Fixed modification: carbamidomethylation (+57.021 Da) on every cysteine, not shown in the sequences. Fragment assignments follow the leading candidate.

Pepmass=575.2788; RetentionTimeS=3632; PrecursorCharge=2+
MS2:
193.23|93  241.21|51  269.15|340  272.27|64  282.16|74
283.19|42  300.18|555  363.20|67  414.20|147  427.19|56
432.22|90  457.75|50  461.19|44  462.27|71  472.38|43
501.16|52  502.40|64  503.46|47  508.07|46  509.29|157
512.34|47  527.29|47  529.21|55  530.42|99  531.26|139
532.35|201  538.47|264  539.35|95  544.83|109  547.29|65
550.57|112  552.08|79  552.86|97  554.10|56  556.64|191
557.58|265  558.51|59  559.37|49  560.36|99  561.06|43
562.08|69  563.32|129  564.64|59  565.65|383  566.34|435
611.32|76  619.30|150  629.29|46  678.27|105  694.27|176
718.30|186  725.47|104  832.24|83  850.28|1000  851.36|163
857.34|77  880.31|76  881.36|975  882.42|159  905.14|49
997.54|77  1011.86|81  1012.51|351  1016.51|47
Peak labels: 300.18 is y2; 472.38 is y4; 619.30 is y5; 718.30 is y6; 881.36 is y7; 1012.51 is y8; 269.15 is b2; 432.22 is b3; 531.26 is b4; 678.27 is b5; 850.28 is b7; 997.54 is b8; 282.16 is y2-H2O; 414.20 is b3-H2O; 832.24 is b7-H2O; 241.21 is a2; 566.34 is precursor-H2O 2+; 851.36 is b7 isotope; 882.42 is y7 isotope
Peptide: HMYVFGDFK(+6)
How sure: very high
Alternatives: none found
Mods: a heavy SILAC label on K9
Formula: C49[13C]6H74N12O13S
Monoisotopic mass: 1148.5420 Da
Mass error: +0.9 ppm
Matched intensity: 55%
Protein: Endoplasmic reticulum resident protein 44 (Erp44, Q9D1Q6)
Position in protein: 328-336
Observed mass: 1148.543 Da
Residues whose order the peaks leave open: G6-D7

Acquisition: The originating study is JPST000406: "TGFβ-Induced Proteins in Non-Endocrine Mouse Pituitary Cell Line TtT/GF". The sample under study is from Mus musculus. Sample conditions: strain: TtT/GF; material: cultured cells; silac mix: vehicle (light) and TGFβ (heavy); fraction: fraction 12. enzyme=trypsin. Analysis was carried out on LTQ Orbitrap. The fragment scans are low resolution (about ±0.5 m/z).